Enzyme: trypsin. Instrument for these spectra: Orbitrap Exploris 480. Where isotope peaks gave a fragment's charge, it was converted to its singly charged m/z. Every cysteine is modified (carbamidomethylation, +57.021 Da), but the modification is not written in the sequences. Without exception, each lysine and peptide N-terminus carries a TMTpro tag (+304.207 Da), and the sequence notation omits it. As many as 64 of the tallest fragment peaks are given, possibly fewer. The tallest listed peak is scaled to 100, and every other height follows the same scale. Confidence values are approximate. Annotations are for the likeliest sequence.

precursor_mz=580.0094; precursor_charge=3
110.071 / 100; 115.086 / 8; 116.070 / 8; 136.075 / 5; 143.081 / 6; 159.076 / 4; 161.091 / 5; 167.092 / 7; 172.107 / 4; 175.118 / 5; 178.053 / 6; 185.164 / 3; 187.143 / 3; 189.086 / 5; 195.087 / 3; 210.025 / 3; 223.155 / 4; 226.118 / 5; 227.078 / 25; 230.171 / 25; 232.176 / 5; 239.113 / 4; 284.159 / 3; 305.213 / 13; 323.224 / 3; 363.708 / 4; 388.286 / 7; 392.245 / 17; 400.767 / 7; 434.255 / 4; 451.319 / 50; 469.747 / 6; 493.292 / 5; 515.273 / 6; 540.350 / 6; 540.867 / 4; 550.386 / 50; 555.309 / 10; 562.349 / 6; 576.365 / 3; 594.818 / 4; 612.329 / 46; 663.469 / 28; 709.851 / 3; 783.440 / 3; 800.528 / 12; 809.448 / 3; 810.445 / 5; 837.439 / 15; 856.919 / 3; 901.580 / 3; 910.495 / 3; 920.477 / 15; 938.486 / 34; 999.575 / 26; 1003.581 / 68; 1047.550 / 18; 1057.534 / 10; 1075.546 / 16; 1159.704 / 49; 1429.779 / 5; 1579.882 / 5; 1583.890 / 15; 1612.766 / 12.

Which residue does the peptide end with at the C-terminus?
K, that is, lysine.

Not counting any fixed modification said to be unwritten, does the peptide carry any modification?
No.

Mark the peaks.
y1 +K (451.319), y2 +V (550.386), y3 +L (663.469), y4 +H (800.528), y4²⁺ (400.767), y5 +T (901.580), b1 +S (392.245), b2 +Y (555.309), b3 +G (612.329), b5 +PQ (837.439), b6 +T (938.486), b7 +H (1075.546), b8²⁺ +L (594.818), b6-H2O (920.477), b7-H2O (1057.534), a5 (809.448), a6 (910.495), a7 (1047.550), PQ internal (226.118), TH internal (239.113), Imm-H (110.071), Imm-Y (136.075), whole tag (305.213)

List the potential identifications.
* SYGPQTHLVK, near certain

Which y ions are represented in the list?
y1, y2, y3, y4 and y5.

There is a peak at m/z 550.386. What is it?
For m/z 550.386, the assignment is y2: the last 2 residues (VK), charge 1+.

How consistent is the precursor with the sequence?
-0.4 ppm, based on a calculated m/z of 580.0096.

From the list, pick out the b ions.
b1, b2, b3, b5, b6, b7 and b8.